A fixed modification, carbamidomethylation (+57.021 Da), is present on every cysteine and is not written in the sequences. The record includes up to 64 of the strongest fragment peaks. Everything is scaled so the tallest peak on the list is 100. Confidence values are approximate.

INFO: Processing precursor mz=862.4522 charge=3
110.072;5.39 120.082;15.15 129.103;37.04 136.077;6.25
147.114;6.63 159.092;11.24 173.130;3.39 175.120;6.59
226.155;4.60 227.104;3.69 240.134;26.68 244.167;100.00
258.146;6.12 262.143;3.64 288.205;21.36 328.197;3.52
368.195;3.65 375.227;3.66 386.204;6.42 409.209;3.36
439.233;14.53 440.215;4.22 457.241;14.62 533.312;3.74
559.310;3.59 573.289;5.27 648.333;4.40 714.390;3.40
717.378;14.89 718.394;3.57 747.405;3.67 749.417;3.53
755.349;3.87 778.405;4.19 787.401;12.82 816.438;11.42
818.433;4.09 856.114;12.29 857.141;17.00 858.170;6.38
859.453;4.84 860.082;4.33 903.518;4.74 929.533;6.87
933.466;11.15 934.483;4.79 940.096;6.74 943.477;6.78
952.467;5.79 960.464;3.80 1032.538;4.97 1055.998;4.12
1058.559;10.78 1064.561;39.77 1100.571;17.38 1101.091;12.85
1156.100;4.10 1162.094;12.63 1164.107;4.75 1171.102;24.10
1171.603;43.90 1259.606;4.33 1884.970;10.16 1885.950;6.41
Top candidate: EKQAPELSLSSQDLELVTKEDPK isolated at M+1
Posterior probability: 0.90
Modified residues: none | Elemental formula: C111H186N28O42 | Monoisotopic mass: 2583.3279 Da | Bonds covered: 9 of 22 | From protein: DNA fragmentation factor subunit alpha (DFFA, O00273) | Position in protein: 247-269 | Organism: Homo sapiens | Neutral mass: 2584.335 Da (M+1 peak) | Stretches of unproven order: E1-K2, P5-L14, T18-D21
Peaks accounted for:
110.072;5.39 [unknown] 120.082;15.15 [unknown] 129.103;37.04 [y1-H2O] 136.077;6.25 [unknown]
147.114;6.63 [y1] 159.092;11.24 [unknown] 173.130;3.39 [unknown] 175.120;6.59 [unknown]
226.155;4.60 [y2-H2O] 227.104;3.69 [PE internal] 240.134;26.68 [b2-H2O] 244.167;100.00 [y2]
258.146;6.12 [b2] 262.143;3.64 [unknown] 288.205;21.36 [unknown] 328.197;3.52 [KQA internal]
368.195;3.65 [b3-H2O] 375.227;3.66 [unknown] 386.204;6.42 [b3] 409.209;3.36 [unknown]
439.233;14.53 [b4-H2O] 440.215;4.22 [b4-NH3] 457.241;14.62 [b4] 533.312;3.74 [unknown]
559.310;3.59 [unknown] 573.289;5.27 [unknown] 648.333;4.40 [unknown] 714.390;3.40 [unknown]
717.378;14.89 [y6] 718.394;3.57 [unknown] 747.405;3.67 [unknown] 749.417;3.53 [unknown]
755.349;3.87 [unknown] 778.405;4.19 [b7-H2O] 787.401;12.82 [unknown] 816.438;11.42 [y7]
818.433;4.09 [unknown] 856.114;12.29 [parent-H2O^3] 857.141;17.00 [unknown] 858.170;6.38 [unknown]
859.453;4.84 [unknown] 860.082;4.33 [unknown] 903.518;4.74 [unknown] 929.533;6.87 [y8]
933.466;11.15 [unknown] 934.483;4.79 [b17^2] 940.096;6.74 [unknown] 943.477;6.78 [unknown]
952.467;5.79 [unknown] 960.464;3.80 [unknown] 1032.538;4.97 [unknown] 1055.998;4.12 [unknown]
1058.559;10.78 [y9] 1064.561;39.77 [y19^2] 1100.571;17.38 [unknown] 1101.091;12.85 [unknown]
1156.100;4.10 [unknown] 1162.094;12.63 [b21-H2O^2] 1164.107;4.75 [y21^2] 1171.102;24.10 [b21^2]
1171.603;43.90 [b21^2 isotope] 1259.606;4.33 [unknown] 1884.970;10.16 [y17-NH3] 1885.950;6.41 [unknown]

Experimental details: The sample was sourced from Homo sapiens. Cleaved with trypsin. Method used for fragmentation: HCD.